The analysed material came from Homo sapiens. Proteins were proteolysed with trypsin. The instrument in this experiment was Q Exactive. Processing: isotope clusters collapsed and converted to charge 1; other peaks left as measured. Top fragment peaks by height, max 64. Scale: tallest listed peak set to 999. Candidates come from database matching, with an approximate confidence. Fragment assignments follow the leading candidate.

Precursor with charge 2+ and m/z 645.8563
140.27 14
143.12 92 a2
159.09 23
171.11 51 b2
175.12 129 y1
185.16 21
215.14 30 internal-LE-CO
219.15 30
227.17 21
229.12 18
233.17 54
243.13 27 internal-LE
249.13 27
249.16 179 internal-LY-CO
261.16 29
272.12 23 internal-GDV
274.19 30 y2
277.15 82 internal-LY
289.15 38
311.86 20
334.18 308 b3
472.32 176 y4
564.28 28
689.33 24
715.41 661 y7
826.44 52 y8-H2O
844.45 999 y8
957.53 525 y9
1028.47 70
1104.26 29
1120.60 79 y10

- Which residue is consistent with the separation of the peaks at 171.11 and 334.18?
  Gap 163.07: tyrosine (Y), residue mass 163.06.

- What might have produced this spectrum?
  1. GLYLEAGDVVVR (high, 99%)

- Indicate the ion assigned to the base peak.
  The ion at m/z 844.45 is y8, corresponding to the last 8 residues (EAGDVVVR), charge 1+.

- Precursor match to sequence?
  The m/z should be 645.8563 in theory, so the error is +0.1 ppm.